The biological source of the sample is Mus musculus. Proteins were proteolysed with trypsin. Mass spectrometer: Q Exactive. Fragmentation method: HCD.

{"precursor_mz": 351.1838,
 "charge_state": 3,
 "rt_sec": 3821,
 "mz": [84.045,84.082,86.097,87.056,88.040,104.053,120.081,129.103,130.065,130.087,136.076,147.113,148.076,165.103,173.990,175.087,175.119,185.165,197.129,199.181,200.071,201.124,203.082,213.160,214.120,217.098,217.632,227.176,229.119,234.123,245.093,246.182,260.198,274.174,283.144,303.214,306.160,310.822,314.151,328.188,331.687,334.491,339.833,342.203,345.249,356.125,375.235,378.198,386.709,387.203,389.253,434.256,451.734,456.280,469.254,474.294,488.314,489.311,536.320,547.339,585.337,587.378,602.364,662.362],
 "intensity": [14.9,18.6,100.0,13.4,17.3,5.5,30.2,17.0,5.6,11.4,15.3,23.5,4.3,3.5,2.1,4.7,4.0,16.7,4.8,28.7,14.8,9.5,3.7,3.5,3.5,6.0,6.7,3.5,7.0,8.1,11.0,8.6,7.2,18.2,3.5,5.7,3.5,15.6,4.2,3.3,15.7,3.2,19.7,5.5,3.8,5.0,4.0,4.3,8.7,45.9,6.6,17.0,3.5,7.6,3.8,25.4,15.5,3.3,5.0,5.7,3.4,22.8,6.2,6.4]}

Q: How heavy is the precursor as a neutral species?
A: It is 1050.530 Da, since (m/z − 1.00728) × 3 gives that value.

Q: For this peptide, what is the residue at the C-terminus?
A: Lysine, i.e. K.

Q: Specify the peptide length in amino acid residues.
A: Peptide length = 8 residues.

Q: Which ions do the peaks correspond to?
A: imm(Q-NH3) at 84.045, imm(K-NH3) at 84.082, imm(L/I) at 86.097, a1 at 87.056, imm(D) at 88.040, imm(M) at 104.053, imm(F) at 120.081, y1-H2O at 129.103, y1-NH3 at 130.087, y1 at 147.113, int. DI-CO at 201.124, y3++ at 217.632, int. DI at 229.119, a2 at 234.123, b2-NH3 at 245.093, y4++ at 274.174, y2 at 303.214, y5++ at 331.687, y6-H2O++ at 386.709, y6-NH3++ at 387.203, y3 at 434.256, y7++ at 469.254, y4 at 547.339, y5 at 662.362

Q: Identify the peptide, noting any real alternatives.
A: NFQDIMRK (prob. 99%)

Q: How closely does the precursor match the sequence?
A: Theoretical m/z 351.1833; mass error +1.4 ppm.

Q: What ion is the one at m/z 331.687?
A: Ion y5++ is the peak at m/z 331.687: the last 5 residues (DIMRK), charge 2+.